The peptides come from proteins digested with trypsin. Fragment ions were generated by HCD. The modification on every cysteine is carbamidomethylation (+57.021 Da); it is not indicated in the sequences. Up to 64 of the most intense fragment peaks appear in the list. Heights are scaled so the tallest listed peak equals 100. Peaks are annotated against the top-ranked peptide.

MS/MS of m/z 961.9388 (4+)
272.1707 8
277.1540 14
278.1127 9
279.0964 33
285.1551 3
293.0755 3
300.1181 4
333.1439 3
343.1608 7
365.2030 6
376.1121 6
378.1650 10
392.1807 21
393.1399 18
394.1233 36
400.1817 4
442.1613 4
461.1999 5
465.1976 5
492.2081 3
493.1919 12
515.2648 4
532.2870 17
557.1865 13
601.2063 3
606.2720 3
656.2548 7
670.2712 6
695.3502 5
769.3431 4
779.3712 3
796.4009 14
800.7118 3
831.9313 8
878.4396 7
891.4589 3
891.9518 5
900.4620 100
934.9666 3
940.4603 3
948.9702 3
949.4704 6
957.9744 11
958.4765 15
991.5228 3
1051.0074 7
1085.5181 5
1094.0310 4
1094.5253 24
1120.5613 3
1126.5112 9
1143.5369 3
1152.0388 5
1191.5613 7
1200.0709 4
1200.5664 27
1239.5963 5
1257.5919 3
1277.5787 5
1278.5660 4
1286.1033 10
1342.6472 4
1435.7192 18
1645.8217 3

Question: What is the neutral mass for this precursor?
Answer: First m/z − 1.00728, then × 4: 3843.726 Da.

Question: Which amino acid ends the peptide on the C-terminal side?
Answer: R = arginine.

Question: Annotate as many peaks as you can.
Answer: 900.4620 -> y16++, 394.1233 -> DYD internal, 279.0964 -> YD internal, 1200.5664 -> y22++, 1094.5253 -> y20++, 392.1807 -> b3, 1435.7192 -> y13, 393.1399 -> YND internal, 532.2870 -> y4, 958.4765 -> y17++ isotope, 796.4009 -> y6, 277.1540 -> b2, 557.1865 -> YDYD internal, 493.1919 -> DYDV internal, 957.9744 -> y17++, 378.1650 -> YDV internal, 1286.1033 -> y24++, 278.1127 -> YN internal, 1126.5112 -> y10, 272.1707 -> y2, 831.9313 -> y15++, 1191.5613 -> y22-H2O++, 343.1608 -> NDL internal, 1051.0074 -> y19++, 670.2712 -> b5, 949.4704 -> y17-NH3++, 365.2030 -> HAR internal, 1239.5963 -> y11, 1085.5181 -> y20-H2O++, 1152.0388 -> y21++, 891.9518 -> y16-NH3++, 695.3502 -> y5, 1277.5787 -> y24-NH3++, 442.1613 -> YDY internal, 515.2648 -> y4-NH3, 769.3431 -> b6, 1342.6472 -> y25++, 300.1181 -> PDS internal, 400.1817 -> NDLG internal, 779.3712 -> y6-NH3, 601.2063 -> PDSGEN[Deamidated] internal, 891.4589 -> y16-H2O++, 948.9702 -> y17-H2O++, 800.7118 -> y22+++, 285.1551 -> LGN internal, 1257.5919 -> y23++, 492.2081 -> DVYN internal, 1645.8217 -> y15-NH3

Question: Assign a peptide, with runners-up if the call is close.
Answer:
1) IYDYDVYNDLGNPDSGEN[Deamidated]HARPVLGGSETYPYPR, 0.99

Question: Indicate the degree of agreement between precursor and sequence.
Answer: Since the calculated m/z is 961.9395, the error works out to -0.7 ppm.

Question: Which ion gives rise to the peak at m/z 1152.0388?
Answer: That peak, m/z 1152.0388, is y21++: the last 21 residues (DSGENHARPVLGGSETYPYPR), charge 2+.

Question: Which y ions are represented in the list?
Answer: y2, y4, y5, y6, y10, y11, y13, y15, y16, y17, y19, y20, y21, y22, y23, y24 and y25.